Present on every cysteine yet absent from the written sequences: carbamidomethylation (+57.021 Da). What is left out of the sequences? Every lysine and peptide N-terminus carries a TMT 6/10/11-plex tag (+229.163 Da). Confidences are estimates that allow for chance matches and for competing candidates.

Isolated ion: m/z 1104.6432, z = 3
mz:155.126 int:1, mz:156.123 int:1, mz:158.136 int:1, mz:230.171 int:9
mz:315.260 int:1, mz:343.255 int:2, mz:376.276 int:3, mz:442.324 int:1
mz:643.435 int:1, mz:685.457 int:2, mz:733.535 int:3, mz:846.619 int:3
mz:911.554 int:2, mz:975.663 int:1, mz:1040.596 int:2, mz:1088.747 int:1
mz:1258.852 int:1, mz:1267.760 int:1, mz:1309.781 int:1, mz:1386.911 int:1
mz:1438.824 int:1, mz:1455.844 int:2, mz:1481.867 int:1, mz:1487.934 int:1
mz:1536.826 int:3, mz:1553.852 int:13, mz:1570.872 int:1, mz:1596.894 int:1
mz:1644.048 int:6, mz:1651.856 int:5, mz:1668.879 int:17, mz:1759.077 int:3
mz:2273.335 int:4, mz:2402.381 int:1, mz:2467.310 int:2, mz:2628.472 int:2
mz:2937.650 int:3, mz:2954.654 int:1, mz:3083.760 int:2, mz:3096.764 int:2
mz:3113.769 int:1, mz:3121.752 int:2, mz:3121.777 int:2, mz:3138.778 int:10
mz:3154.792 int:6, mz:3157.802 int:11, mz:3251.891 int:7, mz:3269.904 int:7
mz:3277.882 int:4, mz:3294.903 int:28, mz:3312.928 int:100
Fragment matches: 230.171: intact tag | 315.260: a1 | 343.255: b1 | 376.276: y1 | 442.324: b2 | 685.457: b4 | 733.535: y2 | 846.619: y3 | 911.554: b6 | 975.663: y4 | 1040.596: b7 | 1088.747: y5 | 1258.852: y7 | 1309.781: b9 | 1386.911: y9 | 1438.824: b10 | 1536.826: b11-NH3 | 1553.852: b11 | 1644.048: y12 | 1651.856: b12-NH3 | 1668.879: b12 | 1759.077: y13
Candidate sequences:
- IVSRPEELREDDVGTGAGLLEIKK (prob. 99%)
Modified residues: only the fixed ones | Formula: C137[13C]12H254N35[15N]3O45 | Monoisotopic mass: 3310.9069 Da | Precursor error: +0.3 ppm | From protein: T-complex protein 1 subunit gamma (CCT3, P49368) | Position in protein: 331-354 | Taxon: Homo sapiens | Precursor neutral mass: 3310.908 Da

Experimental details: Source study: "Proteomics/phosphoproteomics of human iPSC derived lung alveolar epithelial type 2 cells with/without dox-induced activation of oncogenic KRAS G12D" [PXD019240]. Taxonomy: Homo sapiens. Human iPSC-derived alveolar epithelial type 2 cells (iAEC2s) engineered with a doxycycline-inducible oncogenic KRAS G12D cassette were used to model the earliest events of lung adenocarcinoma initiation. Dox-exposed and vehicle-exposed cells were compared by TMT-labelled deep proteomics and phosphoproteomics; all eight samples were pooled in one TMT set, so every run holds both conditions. Sample conditions: strain: iPSC line with NKX2-1 GFP and SFTPC tdTomato reporters; material: iPSC-derived alveolar epithelial type 2 cells; genotype: doxycycline-inducible KRAS G12D in AAVS1; extract: whole proteome; tmt mix: doxycycline vs vehicle. Cleaved with trypsin. Measurements were performed with Q Exactive HF-X as the instrument. Multiply charged fragments may be listed at their singly charged m/z, since the data were charge-deconvoluted.